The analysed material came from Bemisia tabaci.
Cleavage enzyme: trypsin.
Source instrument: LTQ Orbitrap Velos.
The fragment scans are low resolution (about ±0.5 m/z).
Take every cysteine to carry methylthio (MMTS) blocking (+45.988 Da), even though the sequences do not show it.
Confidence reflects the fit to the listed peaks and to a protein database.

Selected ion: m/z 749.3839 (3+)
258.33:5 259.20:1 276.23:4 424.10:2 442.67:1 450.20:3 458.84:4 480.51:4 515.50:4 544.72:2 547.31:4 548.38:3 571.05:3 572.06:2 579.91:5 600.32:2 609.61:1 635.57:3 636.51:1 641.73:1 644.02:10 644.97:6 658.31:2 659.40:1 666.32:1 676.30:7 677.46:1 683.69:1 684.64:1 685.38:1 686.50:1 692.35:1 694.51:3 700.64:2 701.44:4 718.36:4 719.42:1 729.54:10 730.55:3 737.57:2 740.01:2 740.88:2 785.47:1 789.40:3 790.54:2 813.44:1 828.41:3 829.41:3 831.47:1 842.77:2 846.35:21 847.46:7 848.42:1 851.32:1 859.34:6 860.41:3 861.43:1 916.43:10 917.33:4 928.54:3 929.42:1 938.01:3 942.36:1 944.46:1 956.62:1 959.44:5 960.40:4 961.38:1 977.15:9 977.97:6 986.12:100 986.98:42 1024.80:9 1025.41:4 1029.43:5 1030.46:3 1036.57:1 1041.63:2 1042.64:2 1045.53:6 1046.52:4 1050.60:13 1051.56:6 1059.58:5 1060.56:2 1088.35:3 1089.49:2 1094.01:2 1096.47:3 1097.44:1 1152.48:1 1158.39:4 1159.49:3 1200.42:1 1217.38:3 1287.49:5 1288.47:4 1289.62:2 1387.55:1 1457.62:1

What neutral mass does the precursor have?
A neutral mass of 2245.130 Da follows from (m/z − 1.00728) × 3.

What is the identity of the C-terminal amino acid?
Lysine (K).

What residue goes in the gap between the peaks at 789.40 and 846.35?
The match is glycine (G): gap 56.95, residue mass 57.02.

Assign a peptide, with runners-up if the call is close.
RPYTNNLGLEELGIERDEK (confidence 0.99)

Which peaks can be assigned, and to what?
y2+ (276.23), y4+ (547.31), y5+ (676.30), y6+ (789.40), y7+ (846.35), y8+ (959.44), y9++ (544.72), y18++ (1045.53), b7+ (859.34), b8+ (916.43), b8++ (458.84), b9+ (1029.43), b10+ (1158.39), b10++ (579.91), b11+ (1287.49), b11++ (644.02), b13++ (729.54), b16++ (928.54), b17++ (986.12), b18++ (1050.60), y7-H2O+ (828.41), y7-NH3+ (829.41), b17-H2O++ (977.15), y5+ isotope (677.46), y6+ isotope (790.54), y7+ isotope (847.46), b7+ isotope (860.41), b8+ isotope (917.33), y8+ isotope (960.40), b9+ isotope (1030.46), b11+ isotope (1288.47)